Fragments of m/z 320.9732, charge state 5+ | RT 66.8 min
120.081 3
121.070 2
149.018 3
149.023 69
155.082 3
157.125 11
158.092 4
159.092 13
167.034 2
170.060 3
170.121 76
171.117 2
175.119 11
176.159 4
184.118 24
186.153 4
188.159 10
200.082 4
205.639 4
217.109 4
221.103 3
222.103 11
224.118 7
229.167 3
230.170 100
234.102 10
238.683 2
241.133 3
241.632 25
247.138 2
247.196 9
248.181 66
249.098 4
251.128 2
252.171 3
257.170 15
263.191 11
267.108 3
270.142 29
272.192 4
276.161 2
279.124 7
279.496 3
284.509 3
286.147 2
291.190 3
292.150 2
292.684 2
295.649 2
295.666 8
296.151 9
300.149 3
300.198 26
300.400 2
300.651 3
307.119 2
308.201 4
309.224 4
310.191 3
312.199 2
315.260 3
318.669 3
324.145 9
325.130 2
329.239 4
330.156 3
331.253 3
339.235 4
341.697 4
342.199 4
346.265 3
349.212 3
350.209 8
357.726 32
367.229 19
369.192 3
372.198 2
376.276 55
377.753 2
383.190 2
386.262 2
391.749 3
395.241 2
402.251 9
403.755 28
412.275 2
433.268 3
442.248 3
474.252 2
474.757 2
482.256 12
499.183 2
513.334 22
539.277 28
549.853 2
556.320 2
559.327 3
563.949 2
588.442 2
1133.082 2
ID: [TMT6plex]-HN[Deamidated]GPEHWHK[TMT6plex] - firm
Mods: a TMT 6/10/11-plex tag on the N-terminus, deamidation on N2 and a TMT 6/10/11-plex tag on K9
Theoretical neutral mass: 1599.8312 Da
Backbone bonds with an ion: 8 of 8
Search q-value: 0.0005
Precursor neutral mass: 1599.830 Da
Peak annotations: 230.170 (whole tag), 376.276 (y_1), 270.142 (b_3++), 539.277 (b_3), 241.632 (b_2++), 184.118 (b_1++), 513.334 (y_2), 367.229 (b_1), 257.170 (y_2++), 159.092 (imm. W), 482.256 (b_2), 350.209 (y_3++), 341.697 (y_3-NH3++), 339.235 (a_1), 318.669 (b_4++), 279.496 (y_4+++), 474.757 (y_5-H2O++ 13C), 474.252 (y_5-H2O++), 383.190 (b_5++)

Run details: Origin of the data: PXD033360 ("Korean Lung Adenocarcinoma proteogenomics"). The analysed material came from Homo sapiens. Sample details: material: lung tissue; clinical group: never-smoker lung adenocarcinoma without EGFR or ALK alteration; extract: tryptic peptides, high-pH reversed-phase fraction, global proteome; fraction: 6. The digesting enzyme was trypsin. MS2 spectra: HCD, acquired on Q Exactive.